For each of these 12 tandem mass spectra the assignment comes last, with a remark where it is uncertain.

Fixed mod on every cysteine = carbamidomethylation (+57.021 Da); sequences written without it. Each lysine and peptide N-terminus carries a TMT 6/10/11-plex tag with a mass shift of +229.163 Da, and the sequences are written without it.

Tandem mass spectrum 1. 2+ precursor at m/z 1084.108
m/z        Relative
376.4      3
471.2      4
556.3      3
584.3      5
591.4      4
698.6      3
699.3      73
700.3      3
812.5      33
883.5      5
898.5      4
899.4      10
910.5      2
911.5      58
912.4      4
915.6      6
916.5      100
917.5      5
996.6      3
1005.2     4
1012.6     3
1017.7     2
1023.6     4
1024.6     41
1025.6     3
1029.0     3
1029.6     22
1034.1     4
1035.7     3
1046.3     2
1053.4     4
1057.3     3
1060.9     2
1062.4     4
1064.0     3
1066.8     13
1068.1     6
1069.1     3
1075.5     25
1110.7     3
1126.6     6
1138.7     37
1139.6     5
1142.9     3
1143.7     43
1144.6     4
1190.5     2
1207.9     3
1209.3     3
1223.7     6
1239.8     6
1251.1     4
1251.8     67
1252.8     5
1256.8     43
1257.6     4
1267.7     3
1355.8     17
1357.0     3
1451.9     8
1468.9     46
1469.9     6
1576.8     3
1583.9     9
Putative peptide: DGS(-h2o)IDLVINLPNNNTK
ID confidence: toss-up, 55%
Other contenders: D(-h2o)GSIDLVINLPNNNTK [long shot, 30%]
Localization is not certain.
From protein: Carbamoyl-phosphate synthase [ammonia], mitochondrial (Cps1, P07756) | Measured neutral mass: 2166.201 Da
Fragment assignments for the leading candidate:
  376.4 y1
  471.2 b3
  556.3 a4
  584.3 b4
  591.4 y3
  699.3 b5
  700.3 b5 isotope
  812.5 b6
  898.5 y6-H2O
  899.4 y6-NH3
  911.5 b7
  912.4 b7 isotope
  916.5 y6
  917.5 y6 isotope
  996.6 a8
  1012.6 y7-NH3
  1024.6 b8
  1025.6 b8 isotope
  1029.6 y7
  1110.7 a9
  1126.6 y8-NH3
  1138.7 b9
  1139.6 b9 isotope
  1143.7 y8
  1144.6 y8 isotope
  1223.7 a10
  1239.8 y9-NH3
  1251.8 b10
  1252.8 b10 isotope
  1256.8 y9
  1257.6 y9 isotope
  1355.8 y10
  1357.0 y10 isotope
  1451.9 y11-NH3
  1468.9 y11
  1469.9 y11 isotope
  1576.8 b13
  1583.9 y12

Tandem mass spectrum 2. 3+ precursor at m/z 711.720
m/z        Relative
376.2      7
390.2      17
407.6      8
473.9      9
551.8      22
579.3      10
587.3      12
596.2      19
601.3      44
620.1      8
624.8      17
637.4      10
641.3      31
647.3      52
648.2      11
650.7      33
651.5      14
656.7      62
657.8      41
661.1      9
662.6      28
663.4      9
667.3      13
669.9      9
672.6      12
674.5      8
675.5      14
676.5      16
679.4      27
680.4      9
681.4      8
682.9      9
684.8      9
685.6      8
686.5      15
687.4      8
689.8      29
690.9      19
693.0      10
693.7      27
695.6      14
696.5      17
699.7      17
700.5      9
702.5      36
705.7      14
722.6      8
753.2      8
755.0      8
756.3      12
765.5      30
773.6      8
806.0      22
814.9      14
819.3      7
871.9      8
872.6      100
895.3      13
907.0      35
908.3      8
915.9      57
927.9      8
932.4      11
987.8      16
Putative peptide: KLNCQVIGASVDSHF
ID confidence: near certain, 99%
Chemical formula: C88[13C]8H155N23[15N]2O27S | Measured neutral mass: 2132.138 Da
Fragment assignments:
  390.2 y3
  551.8 b5²⁺
  587.3 b1
  601.3 b6²⁺
  656.7 b14³⁺
  672.6 a2
  686.5 b8²⁺
  765.5 b10²⁺
  819.3 y8
  872.6 b12²⁺
  907.0 b13-H2O²⁺
  915.9 b13²⁺
  932.4 y9

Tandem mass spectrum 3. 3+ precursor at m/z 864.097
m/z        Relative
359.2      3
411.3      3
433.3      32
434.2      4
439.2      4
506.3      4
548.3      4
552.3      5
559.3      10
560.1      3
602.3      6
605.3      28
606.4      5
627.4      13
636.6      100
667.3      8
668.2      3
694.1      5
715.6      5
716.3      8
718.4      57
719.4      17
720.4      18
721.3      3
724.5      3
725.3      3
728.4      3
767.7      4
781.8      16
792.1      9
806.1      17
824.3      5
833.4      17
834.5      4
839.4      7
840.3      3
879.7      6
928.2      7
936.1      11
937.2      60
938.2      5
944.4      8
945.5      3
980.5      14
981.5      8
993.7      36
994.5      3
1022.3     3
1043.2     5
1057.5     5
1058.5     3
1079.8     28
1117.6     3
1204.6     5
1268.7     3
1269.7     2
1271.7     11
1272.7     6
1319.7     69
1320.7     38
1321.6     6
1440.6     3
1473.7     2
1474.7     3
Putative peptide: EFPDPEIFDPGHFLDGN(deam)GK
ID confidence: near certain, 99%
Chemical formula: C114[13C]8H174N24[15N]2O36 | Measured neutral mass: 2589.269 Da
Fragment assignments:
  433.3 y2
  434.2 y2 isotope
  506.3 b2
  548.3 y3
  559.3 y8²⁺
  605.3 y4
  606.4 y4 isotope
  627.4 y10-H2O²⁺
  636.6 y10²⁺
  694.1 y11²⁺
  718.4 b4
  719.4 b4 isotope
  720.4 y5
  721.3 y5 isotope
  728.4 b11-H2O²⁺
  806.1 b12²⁺
  833.4 y6
  834.5 y6 isotope
  936.1 b14²⁺
  937.2 y15²⁺
  944.4 b6
  945.5 b6 isotope
  980.5 y7
  981.5 y7 isotope
  993.7 b15²⁺
  1043.2 y17²⁺
  1057.5 b7
  1058.5 b7 isotope
  1079.8 b17²⁺
  1117.6 y8
  1204.6 b8
  1271.7 y10
  1272.7 y10 isotope
  1319.7 b9
  1320.7 b9 isotope
  1473.7 b11
  1474.7 b11 isotope

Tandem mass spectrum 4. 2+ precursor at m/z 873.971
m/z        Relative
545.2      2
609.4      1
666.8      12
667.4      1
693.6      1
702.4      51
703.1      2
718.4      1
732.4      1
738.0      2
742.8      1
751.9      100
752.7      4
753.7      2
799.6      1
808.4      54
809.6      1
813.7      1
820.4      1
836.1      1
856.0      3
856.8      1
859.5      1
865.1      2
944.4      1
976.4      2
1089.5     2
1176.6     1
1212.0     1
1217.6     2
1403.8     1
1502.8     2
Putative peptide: M(ox)LLEDELQDAVLL
ID confidence: very likely, 90%
Chemical formula: C74[13C]4H132N15[15N]O26S | From protein: ADP-ribosylation factor 4 (Arf4, P61751) | Measured neutral mass: 1745.927 Da
Fragment assignments:
  666.8 b9²⁺
  865.1 parent-H2O²⁺
  976.4 b6
  1089.5 b7
  1217.6 b8

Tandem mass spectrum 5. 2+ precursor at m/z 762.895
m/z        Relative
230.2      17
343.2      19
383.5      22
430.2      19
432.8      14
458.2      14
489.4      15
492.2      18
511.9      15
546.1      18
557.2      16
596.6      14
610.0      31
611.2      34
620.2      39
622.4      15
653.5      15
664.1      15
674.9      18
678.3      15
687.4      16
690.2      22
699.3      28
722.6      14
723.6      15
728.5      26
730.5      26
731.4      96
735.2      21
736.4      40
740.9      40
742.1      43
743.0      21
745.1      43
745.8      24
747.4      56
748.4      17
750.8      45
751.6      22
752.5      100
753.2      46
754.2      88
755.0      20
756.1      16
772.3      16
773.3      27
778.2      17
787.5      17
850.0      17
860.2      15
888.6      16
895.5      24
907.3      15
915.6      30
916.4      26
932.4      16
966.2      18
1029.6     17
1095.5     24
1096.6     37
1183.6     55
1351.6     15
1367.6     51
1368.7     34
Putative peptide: LSYCPGMGAALR
ID confidence: near certain, 99%
Chemical formula: C63[13C]4H110N17[15N]O18S2 | From protein: Sodium/potassium-transporting ATPase subunit alpha-1 (Atp1a1, P06685) | Measured neutral mass: 1523.775 Da
Fragment assignments:
  343.2 b1
  430.2 y4 or b2
  753.2 b4
  754.2 parent-H2O²⁺
  772.3 y8
  907.3 b6
  932.4 y9
  1095.5 y10 or b8

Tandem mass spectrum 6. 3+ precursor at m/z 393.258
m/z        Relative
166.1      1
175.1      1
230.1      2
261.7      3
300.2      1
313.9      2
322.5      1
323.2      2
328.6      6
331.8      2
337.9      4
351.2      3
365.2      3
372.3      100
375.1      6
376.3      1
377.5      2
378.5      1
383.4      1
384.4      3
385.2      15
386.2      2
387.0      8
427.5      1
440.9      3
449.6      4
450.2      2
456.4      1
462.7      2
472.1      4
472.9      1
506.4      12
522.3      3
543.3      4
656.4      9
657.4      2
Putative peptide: LTVLHPLR
ID confidence: toss-up, 60%
Other contenders: other [toss-up, 40%]
Measured neutral mass: 1176.752 Da
Fragment assignments:
  261.7 y4²⁺
  385.2 y3
  386.2 y3 isotope
  522.3 y4
  543.3 b3
  656.4 b4
  657.4 b4 isotope

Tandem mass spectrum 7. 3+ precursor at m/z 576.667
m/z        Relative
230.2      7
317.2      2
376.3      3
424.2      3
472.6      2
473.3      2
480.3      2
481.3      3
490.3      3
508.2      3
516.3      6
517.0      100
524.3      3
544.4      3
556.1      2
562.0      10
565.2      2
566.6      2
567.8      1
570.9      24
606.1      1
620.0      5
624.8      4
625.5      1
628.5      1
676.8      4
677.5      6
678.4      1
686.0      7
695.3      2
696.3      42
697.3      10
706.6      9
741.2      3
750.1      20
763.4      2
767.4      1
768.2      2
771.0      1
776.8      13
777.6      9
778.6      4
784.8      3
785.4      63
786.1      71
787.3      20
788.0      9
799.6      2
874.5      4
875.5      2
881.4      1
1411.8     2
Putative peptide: SYTDANKNK
ID confidence: near certain, 99%
Chemical formula: C67[13C]12H129N16[15N]3O23 | Measured neutral mass: 1726.979 Da
Fragment assignments:
  317.2 b1
  376.3 y1
  424.2 y3²⁺
  480.3 b2
  481.3 y4²⁺
  490.3 y2
  517.0 y5²⁺
  570.9 parent-H2O³⁺
  620.0 b7²⁺
  624.8 y7²⁺
  676.8 b8²⁺
  696.3 b4
  697.3 b4 isotope
  706.6 y8²⁺
  767.4 b5
  881.4 b6
  1411.8 y8

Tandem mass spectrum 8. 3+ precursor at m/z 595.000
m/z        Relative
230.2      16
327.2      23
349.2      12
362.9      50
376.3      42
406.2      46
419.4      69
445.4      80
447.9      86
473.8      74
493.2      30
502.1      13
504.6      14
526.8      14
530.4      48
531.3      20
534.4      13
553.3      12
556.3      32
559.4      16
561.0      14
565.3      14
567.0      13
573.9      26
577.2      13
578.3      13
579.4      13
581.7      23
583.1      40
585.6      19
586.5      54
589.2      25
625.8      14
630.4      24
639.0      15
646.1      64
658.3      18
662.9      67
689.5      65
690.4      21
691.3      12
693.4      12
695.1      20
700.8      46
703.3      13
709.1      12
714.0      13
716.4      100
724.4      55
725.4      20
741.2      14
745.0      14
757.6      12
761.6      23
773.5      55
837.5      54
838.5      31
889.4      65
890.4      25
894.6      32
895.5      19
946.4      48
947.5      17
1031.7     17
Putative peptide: VLNPAIGPEGLSGSSR
ID confidence: near certain, 99%
Chemical formula: C74[13C]4H132N21[15N]O25 | From protein: Glucokinase regulatory protein (Gckr, Q07071) | Measured neutral mass: 1781.978 Da
Fragment assignments:
  349.2 y3
  406.2 y4
  445.4 y9²⁺
  473.8 y10²⁺
  493.2 y5
  530.4 y11²⁺
  556.3 b3
  561.0 b9²⁺
  646.1 b11²⁺
  689.5 b12²⁺
  709.1 b13-H2O²⁺
  724.4 b5
  725.4 b5 isotope
  761.6 b14²⁺
  837.5 b6
  838.5 b6 isotope
  889.4 y9
  890.4 y9 isotope
  894.6 b7
  895.5 b7 isotope
  946.4 y10
  947.5 y10 isotope

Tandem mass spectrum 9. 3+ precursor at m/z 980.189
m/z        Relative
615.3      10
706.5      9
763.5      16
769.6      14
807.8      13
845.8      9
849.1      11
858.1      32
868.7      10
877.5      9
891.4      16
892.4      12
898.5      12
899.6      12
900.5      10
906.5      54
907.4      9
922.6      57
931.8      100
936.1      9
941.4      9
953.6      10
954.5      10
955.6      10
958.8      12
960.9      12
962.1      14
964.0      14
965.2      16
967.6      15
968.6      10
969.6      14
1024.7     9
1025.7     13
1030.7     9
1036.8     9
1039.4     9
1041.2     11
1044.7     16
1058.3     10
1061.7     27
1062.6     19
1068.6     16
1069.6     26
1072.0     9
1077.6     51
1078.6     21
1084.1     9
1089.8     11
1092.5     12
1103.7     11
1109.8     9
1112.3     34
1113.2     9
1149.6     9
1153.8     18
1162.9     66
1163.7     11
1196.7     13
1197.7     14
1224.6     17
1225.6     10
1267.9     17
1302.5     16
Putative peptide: IFSFPAPSHVVTTTFPYTTPISIW
ID confidence: very likely, 85%
Other contenders: other [long shot, 15%]
Chemical formula: C141[13C]4H209N28[15N]O36 | From protein: Testis expressed 264 (Tex264, A6I2V0) | Measured neutral mass: 2937.545 Da
Fragment assignments:
  615.3 y5
  706.5 b11²⁺ or b4-H2O
  807.8 b13²⁺
  858.1 b14²⁺
  922.6 b15-H2O²⁺
  931.8 b15²⁺ or y16²⁺
  1061.7 b17²⁺
  1077.6 y9
  1078.6 y9 isotope
  1112.3 b18²⁺
  1162.9 b19²⁺
  1224.6 y10
  1225.6 y10 isotope
  1267.9 b21²⁺

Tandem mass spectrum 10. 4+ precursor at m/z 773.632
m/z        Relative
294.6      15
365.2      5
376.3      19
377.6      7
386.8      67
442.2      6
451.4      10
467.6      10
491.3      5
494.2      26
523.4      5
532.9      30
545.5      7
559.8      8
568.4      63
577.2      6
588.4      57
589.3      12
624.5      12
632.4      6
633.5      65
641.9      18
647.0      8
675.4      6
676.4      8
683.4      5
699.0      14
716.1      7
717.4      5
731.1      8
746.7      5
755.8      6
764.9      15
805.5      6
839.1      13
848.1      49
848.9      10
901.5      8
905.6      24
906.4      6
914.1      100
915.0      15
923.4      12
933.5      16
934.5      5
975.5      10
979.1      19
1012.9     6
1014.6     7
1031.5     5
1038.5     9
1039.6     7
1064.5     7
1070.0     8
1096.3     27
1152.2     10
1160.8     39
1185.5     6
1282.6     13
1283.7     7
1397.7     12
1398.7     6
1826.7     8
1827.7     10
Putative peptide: FAEVEQMAFDPSNMPPGIEPSPDK
ID confidence: near certain, 99%
Chemical formula: C132[13C]8H213N29[15N]2O43S2 | From protein: Catalase (Cat, P04762) | Measured neutral mass: 3090.499 Da
Fragment assignments:
  294.6 y3²⁺
  376.3 y1
  386.8 y5²⁺
  451.4 y6²⁺
  467.6 b6²⁺
  491.3 y2
  532.9 b7²⁺
  568.4 b8²⁺
  577.2 b3
  588.4 y3
  589.3 y3 isotope
  633.5 y10²⁺
  641.9 b9²⁺
  675.4 y4
  676.4 b4
  699.0 y11²⁺
  755.8 y12²⁺
  805.5 b5
  839.1 y14-H2O²⁺
  848.1 y14²⁺
  901.5 y6
  905.6 y15²⁺ or a6
  914.1 b14²⁺
  933.5 b6
  934.5 b6 isotope
  979.1 y16²⁺
  1064.5 b7
  1096.3 b18²⁺
  1160.8 b19²⁺
  1282.6 b9
  1283.7 b9 isotope
  1397.7 b10
  1398.7 b10 isotope
  1826.7 b14
  1827.7 b14 isotope

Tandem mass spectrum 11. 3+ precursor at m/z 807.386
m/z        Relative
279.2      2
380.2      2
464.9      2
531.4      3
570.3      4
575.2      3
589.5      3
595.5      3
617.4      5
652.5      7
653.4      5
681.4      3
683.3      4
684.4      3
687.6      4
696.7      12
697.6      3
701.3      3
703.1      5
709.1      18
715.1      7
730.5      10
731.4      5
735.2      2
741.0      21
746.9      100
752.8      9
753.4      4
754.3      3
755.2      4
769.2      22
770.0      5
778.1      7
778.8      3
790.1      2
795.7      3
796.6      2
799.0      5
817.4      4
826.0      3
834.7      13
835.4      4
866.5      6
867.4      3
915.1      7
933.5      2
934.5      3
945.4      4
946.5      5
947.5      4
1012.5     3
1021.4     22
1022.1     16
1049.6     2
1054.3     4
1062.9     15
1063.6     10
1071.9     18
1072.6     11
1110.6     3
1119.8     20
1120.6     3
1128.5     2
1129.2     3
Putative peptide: SSNVLSEDQDSYLCNVTLF
ID confidence: very likely, 90%
Chemical formula: C101[13C]4H163N24[15N]O38S | Measured neutral mass: 2419.136 Da
Fragment assignments:
  279.2 y2
  380.2 y3
  617.4 b4
  696.7 b11²⁺
  730.5 b5
  731.4 b5 isotope
  753.4 y6
  769.2 b12-H2O²⁺
  817.4 b6
  834.7 b13²⁺
  866.5 y7
  867.4 y7 isotope
  946.5 b7
  947.5 b7 isotope
  1021.4 b16²⁺
  1062.9 b17-H2O²⁺ or b17-NH3²⁺
  1071.9 b17²⁺

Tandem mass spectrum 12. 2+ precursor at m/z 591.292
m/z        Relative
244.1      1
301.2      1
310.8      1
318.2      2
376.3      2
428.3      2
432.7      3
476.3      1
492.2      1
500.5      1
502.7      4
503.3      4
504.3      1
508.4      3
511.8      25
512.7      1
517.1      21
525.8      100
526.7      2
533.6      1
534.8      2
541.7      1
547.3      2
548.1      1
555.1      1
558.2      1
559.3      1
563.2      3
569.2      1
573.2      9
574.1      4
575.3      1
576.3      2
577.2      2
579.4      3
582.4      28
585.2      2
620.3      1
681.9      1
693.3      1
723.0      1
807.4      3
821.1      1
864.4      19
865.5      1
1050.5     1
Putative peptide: DFSNNGWL
ID confidence: very likely, 90%
Chemical formula: C51[13C]4H77N12[15N]O16 | From protein: 4-hydroxy-2-oxoglutarate aldolase, mitochondrial (Hoga1, A6JHA2) | Measured neutral mass: 1180.569 Da
Fragment assignments:
  579.4 b3
  582.4 parent-H2O²⁺
  585.2 y5-H2O
  807.4 b5
  864.4 b6
  865.5 b6 isotope

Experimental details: Organism: Rattus norvegicus. Sample conditions: strain: Han Wistar (RjHan:WI); time: 12 weeks on diet; diet: CDAA and CSAA animals mixed in one TMT plex. Proteins were proteolysed with trypsin. Data were collected with CID fragmentation on Orbitrap Fusion Lumos. Fragment tolerance: 0.5 m/z.